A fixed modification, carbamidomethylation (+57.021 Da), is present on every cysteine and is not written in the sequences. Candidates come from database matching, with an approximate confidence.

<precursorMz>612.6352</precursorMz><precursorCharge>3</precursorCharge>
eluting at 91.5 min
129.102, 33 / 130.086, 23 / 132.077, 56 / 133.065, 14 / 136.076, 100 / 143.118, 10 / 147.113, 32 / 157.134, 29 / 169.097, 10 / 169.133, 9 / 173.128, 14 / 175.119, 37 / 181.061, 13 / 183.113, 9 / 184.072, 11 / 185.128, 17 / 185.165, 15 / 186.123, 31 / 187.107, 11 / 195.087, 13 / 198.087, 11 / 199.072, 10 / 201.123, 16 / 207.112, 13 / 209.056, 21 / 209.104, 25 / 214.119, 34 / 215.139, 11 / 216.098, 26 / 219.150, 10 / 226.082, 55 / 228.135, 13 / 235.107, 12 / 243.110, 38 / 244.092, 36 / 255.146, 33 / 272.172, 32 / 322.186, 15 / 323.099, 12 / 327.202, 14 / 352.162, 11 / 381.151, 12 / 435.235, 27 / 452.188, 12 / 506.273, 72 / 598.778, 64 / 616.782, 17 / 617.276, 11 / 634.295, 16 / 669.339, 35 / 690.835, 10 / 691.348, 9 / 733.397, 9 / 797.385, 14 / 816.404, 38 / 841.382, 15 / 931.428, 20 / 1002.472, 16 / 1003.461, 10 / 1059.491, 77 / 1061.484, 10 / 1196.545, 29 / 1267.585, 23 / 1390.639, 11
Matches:
1) NQNVIAHGADFYAYPR (very high)
PTMs: none
Explained intensity: 67%
From protein: Peptidase S9 prolyl oligopeptidase catalytic domain-containing protein (dpf-4, Q19086)
Order not fixed by the main ion series: N1-Q2, N3-V4
Marked peaks:
175.119: y(1)
272.172: y(2)
435.235: y(3)
506.273: y(4)
669.339: y(5)
816.404: y(6)
931.428: y(7)
1002.472: y(8)
1059.491: y(9)
1196.545: y(10)
598.778: y(10)^2
1267.585: y(11)
634.295: y(11)^2
690.835: y(12)^2
797.385: y(14)^2
243.110: b(2)
255.146: y(2)-NH3
226.082: b(2)-NH3
1003.461: b(10)-NH3
157.134: int(IA-CO)
185.128: int(IA)
186.123: int(NV-CO)
195.087: int(HG)
207.112: int(YA-CO)
209.104: int(AH)
214.119: int(NV)
235.107: int(YA)
244.092: int(GAD)
322.186: int(IAH)
327.202: int(NVI)
381.151: int(HGAD)
136.076: imm Y

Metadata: Organisms in this study: Caenorhabditis elegans and Homo sapiens. Proteins were proteolysed with trypsin. Acquired on Q Exactive HF with HCD.